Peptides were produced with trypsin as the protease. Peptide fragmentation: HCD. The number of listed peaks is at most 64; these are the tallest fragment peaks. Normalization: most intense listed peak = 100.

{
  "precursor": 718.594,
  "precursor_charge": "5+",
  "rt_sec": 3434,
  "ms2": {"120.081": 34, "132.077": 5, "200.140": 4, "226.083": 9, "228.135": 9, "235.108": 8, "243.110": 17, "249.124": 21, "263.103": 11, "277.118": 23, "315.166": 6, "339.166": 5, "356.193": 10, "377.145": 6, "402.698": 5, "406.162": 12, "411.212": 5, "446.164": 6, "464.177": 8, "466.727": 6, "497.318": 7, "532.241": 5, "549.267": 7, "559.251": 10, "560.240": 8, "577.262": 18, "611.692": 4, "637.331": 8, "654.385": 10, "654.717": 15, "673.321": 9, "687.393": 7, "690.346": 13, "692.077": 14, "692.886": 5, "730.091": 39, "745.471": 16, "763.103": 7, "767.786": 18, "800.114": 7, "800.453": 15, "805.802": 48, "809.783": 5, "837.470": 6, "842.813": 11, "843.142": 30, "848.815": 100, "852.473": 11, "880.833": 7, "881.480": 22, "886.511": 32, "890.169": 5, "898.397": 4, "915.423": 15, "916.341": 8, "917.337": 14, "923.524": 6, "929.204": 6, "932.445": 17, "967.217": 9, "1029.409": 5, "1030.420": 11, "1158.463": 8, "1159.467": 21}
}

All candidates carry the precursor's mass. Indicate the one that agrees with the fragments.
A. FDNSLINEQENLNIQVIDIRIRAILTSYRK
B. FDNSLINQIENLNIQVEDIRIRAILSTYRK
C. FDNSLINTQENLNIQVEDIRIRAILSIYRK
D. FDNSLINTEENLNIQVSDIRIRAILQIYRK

B - FDNSLINQIENLNIQVEDIRIRAILSTYRK. Totals of matched b and y ions: 9 for A, 18 for B, 7 for C and 7 for D.

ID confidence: high
Labelled peaks: y12^2 = 745.471; y12^3 = 497.318; y15^3 = 611.692; y16^3 = 654.385; y17^3 = 692.077; y18^3 = 730.091; y19^3 = 767.786; y20^3 = 805.802; y21^3 = 848.815; y22^3 = 886.511; y23^3 = 929.204; y24^3 = 967.217; b2 = 263.103; b3 = 377.145; b4 = 464.177; b5 = 577.262; b6 = 690.346; b8 = 932.445; y5-NH3 = 637.331; b4-H2O = 446.164; b5-H2O = 559.251; b5-NH3 = 560.240; b6-NH3 = 673.321; b8-NH3 = 915.423; a2 = 235.108; a5 = 549.267; int IN-CO = 200.140; int IN = 228.135; int NQ = 243.110; int NSL = 315.166; int INQ = 356.193; Imm-F = 120.081; y16^3+i = 654.717